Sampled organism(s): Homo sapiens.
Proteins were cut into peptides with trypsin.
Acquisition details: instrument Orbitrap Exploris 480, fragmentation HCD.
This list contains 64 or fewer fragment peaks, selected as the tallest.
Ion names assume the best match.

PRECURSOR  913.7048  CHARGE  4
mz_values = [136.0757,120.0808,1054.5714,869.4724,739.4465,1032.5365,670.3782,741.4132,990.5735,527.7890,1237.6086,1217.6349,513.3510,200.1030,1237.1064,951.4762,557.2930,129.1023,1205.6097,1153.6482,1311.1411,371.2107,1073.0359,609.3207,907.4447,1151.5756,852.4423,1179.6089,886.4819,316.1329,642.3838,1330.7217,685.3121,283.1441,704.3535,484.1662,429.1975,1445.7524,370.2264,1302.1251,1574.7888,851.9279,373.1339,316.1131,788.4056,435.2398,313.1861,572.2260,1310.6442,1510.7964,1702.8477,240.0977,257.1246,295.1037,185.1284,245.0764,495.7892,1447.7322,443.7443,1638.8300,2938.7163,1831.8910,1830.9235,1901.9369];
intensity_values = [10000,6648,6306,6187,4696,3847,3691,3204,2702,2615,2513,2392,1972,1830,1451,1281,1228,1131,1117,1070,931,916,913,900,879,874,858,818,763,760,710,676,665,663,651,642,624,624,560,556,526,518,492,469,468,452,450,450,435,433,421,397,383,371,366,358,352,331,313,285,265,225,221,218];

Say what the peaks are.
y4: 513.3510
y6: 739.4465
y6(2+): 370.2264
y7: 886.4819
y7(2+): 443.7443
y9: 1054.5714
y9(2+): 527.7890
y10: 1217.6349
y10(2+): 609.3207
y11: 1330.7217
y12: 1445.7524
y13: 1574.7888
y14: 1702.8477
y14(2+): 851.9279
y16: 1901.9369
y16(2+): 951.4762
y20(2+): 1151.5756
y22(2+): 1237.1064
y23(2+): 1310.6442
b5: 557.2930
b6: 670.3782
b7: 741.4132
b7(2+): 371.2107
b8: 869.4724
b8(2+): 435.2398
b9: 1032.5365
b10: 1179.6089
b13(2+): 704.3535
y1-H2O: 129.1023
y5-NH3(2+): 313.1861
y9-CH4SO: 990.5735
y9-CH4SO(2+): 495.7892
y13-CH4SO: 1510.7964
y15-NH3(2+): 907.4447
y23-NH3(2+): 1302.1251
b8-NH3: 852.4423
a6: 642.3838
AL internal: 185.1284
AQ internal: 200.1030
DE internal: 245.0764
QQ internal: 257.1246
DEA internal: 316.1131
PAM[Oxidation] internal: 316.1329
QED internal: 373.1339
LDEA internal: 429.1975
Imm-F: 120.0808
Imm-Y: 136.0757
y22(2+)+i: 1237.6086
y23(2+)+i: 1311.1411

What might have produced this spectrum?
KLDEALAQYFGNGTELAQQEDIYPAM[Oxidation]PEPIRK
Probability correct: 0.99